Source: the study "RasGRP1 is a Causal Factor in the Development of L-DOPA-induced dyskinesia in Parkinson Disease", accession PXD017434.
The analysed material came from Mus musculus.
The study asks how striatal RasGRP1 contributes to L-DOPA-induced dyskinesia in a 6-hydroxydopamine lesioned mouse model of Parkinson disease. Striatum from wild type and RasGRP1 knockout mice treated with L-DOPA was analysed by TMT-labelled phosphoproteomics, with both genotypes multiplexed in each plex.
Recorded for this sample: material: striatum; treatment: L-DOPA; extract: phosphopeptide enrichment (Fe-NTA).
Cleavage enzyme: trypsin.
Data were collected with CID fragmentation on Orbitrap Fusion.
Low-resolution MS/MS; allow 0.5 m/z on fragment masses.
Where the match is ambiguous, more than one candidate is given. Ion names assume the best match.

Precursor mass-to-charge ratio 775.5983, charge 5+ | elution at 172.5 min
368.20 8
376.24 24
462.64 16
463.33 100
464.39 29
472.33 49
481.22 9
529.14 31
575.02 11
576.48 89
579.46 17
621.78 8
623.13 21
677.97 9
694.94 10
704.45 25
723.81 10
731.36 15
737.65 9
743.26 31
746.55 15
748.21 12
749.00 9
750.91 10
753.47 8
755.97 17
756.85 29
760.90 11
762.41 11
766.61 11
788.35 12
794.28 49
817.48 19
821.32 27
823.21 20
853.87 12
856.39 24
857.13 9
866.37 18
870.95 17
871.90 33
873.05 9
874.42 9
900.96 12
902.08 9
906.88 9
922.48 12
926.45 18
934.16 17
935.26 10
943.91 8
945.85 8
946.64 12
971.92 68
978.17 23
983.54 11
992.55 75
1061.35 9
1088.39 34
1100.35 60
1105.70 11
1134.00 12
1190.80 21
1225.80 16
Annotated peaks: 376.24 [y1], 463.33 [y2], 464.39 [y2 isotope], 472.33 [y7++], 529.14 [y8++], 576.48 [y3], 579.46 [y9++], 856.39 [b10++], 1105.70 [b15++], 1134.00 [b16++], 1190.80 [b17++]
Peptide: [TMT6plex]-IS[Phospho]LNDDEEEK[TMT6plex]GTNPEGLSYSTLPGNVISK[TMT6plex]
Match confidence: highly likely, 95%
Modified residues: a TMT 6/10/11-plex tag on the N-terminus, phosphorylation on S2, a TMT 6/10/11-plex tag on K10 and a TMT 6/10/11-plex tag on K29; Molecular formula: C156[13C]12H273N37[15N]3O61P; Calculated monoisotopic mass: 3872.9541 Da